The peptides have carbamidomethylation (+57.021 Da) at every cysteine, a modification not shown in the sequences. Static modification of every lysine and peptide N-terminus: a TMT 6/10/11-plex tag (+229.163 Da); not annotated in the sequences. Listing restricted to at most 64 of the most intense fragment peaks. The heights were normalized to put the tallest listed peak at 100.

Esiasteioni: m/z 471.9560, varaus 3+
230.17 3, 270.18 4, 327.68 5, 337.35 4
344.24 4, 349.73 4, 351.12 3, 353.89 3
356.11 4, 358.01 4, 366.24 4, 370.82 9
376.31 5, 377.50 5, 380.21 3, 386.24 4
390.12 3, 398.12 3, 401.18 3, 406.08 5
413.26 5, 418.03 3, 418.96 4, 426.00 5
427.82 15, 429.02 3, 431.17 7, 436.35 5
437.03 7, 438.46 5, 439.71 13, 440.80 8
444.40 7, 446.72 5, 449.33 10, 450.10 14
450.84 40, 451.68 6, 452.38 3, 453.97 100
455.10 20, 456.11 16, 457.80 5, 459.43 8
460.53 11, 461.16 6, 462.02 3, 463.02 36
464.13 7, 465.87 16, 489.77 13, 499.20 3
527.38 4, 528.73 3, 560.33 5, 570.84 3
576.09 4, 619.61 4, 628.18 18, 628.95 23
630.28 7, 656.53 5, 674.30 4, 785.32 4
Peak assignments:
y1: 376.31
y3: 560.33
y6^2: 450.84
b4^2: 370.82
b5^2: 427.82
b6^2: 463.02
Candidate peptides:
1) QRPENALK, 0.95
Molecular formula: C56[13C]8H110N16[15N]2O17
Theoretical neutral mass: 1412.8505 Da
Error: -3.1 ppm
Explained intensity: 19%
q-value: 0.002
From protein: Eukaryotic translation initiation factor 3 subunit A (Eif3a, Q1JU68)
Location: 6-13
Organism: Rattus norvegicus
Specificity: one end was not made by the enzyme
Residues the ladder does not order: Q1-R2, P3-E4

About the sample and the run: This sample is of Rattus norvegicus origin. Rats were fed a choline-deficient L-amino acid-defined (CDAA) diet with cholesterol to induce NASH or a choline-supplemented (CSAA) control diet, and liver and plasma were profiled by TMT proteomics at 12 weeks to find fibrosis-predictive plasma biomarkers. Healthy and diseased animals were distributed equally across TMT plexes, and the results were integrated with liver RNA-Seq and histology. Recorded for this sample: strain: Han Wistar (RjHan:WI); time: 12 weeks on diet; diet: CDAA and CSAA animals mixed in one TMT plex. The enzyme used for digestion was trypsin. Fragment spectra were generated by CID and measured on Orbitrap Fusion Lumos. The fragment scans are low resolution (about ±0.5 m/z).